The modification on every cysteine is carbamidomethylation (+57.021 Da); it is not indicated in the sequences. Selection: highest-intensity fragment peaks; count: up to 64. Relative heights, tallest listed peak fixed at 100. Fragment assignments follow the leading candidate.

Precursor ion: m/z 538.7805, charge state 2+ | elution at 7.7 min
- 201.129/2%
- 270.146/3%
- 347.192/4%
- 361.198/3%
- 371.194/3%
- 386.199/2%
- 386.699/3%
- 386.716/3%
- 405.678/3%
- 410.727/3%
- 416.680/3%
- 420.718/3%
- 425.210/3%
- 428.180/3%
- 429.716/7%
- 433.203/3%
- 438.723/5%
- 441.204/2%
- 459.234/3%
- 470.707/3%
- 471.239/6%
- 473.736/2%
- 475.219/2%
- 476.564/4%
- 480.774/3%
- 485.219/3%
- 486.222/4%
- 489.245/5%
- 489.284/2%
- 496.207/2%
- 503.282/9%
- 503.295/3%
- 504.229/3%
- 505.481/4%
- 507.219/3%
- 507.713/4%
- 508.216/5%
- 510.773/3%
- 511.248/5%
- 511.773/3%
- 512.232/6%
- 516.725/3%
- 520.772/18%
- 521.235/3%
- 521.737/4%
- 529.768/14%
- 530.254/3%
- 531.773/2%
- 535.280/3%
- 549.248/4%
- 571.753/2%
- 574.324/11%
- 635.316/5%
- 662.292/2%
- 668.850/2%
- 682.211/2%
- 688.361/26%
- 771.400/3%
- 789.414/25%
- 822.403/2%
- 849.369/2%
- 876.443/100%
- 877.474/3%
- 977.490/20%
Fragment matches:
b3-H2O	270.146
y3	347.192
b4-H2O	371.194
y8-H2O++	386.199
y8-NH3++	386.699
y9-H2O++	429.716
y9++	438.723
b5-NH3	486.222
y10++	489.245
y5	503.282
y6	574.324
y7	688.361
y8-H2O	771.400
y8	789.414
y9	876.443
y10	977.490
Likeliest peptide: VTSTNAGVEAK
Match probability: 99%
Molecular formula: C44H77N13O18
Monoisotopic mass: 1075.5510 Da
Error: -4.2 ppm
Bond coverage: 7 of 10
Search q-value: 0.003
Protein: Sucrase-isomaltase (SI, E1BGH5)
Location: 105-115
Observed mass: 1075.546 Da
Residues the ladder does not order: G7-V8, E9-K11

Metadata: Organism: Bos taurus. Recorded for this sample: material: feces; setting: rewilded free-ranging herd, forest and coastal foraging; extract: microbial cell protein, in-gel tryptic digest. Digestion was done with trypsin. Mass spectrometer: timsTOF Pro.